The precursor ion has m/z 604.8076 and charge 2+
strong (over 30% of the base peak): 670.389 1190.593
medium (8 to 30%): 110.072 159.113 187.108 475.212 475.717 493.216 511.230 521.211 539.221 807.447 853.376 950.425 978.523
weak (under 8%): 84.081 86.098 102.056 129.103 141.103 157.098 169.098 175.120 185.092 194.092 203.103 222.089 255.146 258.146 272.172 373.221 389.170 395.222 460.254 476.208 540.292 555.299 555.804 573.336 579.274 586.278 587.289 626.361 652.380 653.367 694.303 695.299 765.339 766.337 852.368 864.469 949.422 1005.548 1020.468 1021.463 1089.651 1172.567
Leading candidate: ETNGHPLSTPR, 99%
Modified residues: none; Chemical formula: C50H81N17O18; Calculated mass: 1207.5945 Da; Mass error: +5.0 ppm; Share of listed intensity explained: 49%; Protein match: Scm-like with four MBT domains protein 1 (SFMBT1, Q9UHJ3); Location: 444-454; Protein's organism: Homo sapiens
Peak identities: 175.120 -> y1; 272.172 -> y2; 373.221 -> y3; 460.254 -> y4; 573.336 -> y5; 670.389 -> y6; 807.447 -> y7; 864.469 -> y8; 978.523 -> y9; 540.292 -> y10²⁺; 539.221 -> b5; 255.146 -> y2-NH3; 652.380 -> y6-H2O; 653.367 -> y6-NH3; 395.222 -> y7-H2O²⁺; 521.211 -> b5-H2O; 102.056 -> a1; 203.103 -> a2; 511.230 -> a5; 86.098 -> immonium L/I; 110.072 -> immonium H

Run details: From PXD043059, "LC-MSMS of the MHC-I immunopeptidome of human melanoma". Sample from Homo sapiens. Experimental condition: extract: MHC class I immunoprecipitated peptides. Was there a digestion step? No, the peptides were measured without protease treatment. The spectra were recorded on orbitrap.